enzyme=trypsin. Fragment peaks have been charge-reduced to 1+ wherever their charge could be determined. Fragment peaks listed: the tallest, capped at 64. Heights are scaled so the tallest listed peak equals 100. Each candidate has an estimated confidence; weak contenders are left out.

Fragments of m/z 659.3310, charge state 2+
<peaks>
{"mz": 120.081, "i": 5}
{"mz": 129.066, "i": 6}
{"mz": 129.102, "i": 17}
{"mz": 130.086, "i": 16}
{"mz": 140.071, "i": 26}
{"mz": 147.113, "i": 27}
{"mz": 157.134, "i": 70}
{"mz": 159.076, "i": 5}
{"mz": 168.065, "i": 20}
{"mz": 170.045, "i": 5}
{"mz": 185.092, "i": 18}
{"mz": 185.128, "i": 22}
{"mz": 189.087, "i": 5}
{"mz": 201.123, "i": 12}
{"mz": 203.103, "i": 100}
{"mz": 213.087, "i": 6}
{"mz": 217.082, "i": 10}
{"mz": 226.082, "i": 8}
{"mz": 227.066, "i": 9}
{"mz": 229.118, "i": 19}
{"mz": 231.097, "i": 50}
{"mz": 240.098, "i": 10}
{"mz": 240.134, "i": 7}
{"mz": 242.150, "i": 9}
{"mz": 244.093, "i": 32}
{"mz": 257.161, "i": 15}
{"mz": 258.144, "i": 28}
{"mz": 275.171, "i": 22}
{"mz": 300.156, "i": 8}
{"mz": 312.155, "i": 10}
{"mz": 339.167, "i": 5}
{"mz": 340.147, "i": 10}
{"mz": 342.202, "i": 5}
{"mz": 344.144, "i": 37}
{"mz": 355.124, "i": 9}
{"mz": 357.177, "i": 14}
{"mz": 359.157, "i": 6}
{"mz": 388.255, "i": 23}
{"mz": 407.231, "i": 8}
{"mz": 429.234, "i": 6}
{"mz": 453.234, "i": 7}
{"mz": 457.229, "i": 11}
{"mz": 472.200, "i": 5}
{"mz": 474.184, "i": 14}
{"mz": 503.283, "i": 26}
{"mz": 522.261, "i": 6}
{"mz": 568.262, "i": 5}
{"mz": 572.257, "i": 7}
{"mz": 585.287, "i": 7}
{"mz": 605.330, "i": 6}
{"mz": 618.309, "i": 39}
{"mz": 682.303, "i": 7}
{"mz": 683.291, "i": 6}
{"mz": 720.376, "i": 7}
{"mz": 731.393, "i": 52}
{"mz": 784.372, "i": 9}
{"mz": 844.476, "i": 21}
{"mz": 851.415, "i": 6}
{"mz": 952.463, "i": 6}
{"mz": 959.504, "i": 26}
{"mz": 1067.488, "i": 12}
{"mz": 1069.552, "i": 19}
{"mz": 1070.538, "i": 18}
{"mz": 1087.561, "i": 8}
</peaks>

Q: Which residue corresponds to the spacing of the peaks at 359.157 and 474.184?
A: Measured gap 115.027 versus residue mass 115.027: a match to aspartate (D).

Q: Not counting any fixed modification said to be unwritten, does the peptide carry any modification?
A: No, there is none to report.

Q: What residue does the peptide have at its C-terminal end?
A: K (lysine).

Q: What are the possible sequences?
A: TEQDILDDLQK (high, 99%)

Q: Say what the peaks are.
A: 147.11 y1; 275.17 y2; 388.26 y3; 503.28 y4; 618.31 y5; 731.39 y6; 844.48 y7; 959.50 y8; 1087.56 y9; 231.10 b2; 359.16 b3; 474.18 b4; 129.10 y1-H2O; 130.09 y1-NH3; 257.16 y2-H2O; 258.14 y2-NH3; 1069.55 y9-H2O; 1070.54 y9-NH3; 213.09 b2-H2O; 203.10 a2; 201.12 int(DI-CO); 229.12 int(DI); 242.15 int(LQ); 244.09 int(QD); 342.20 int(DIL); 344.14 int(LDD); 357.18 int(QDI); 457.23 int(DILD); 472.20 int(DDLQ)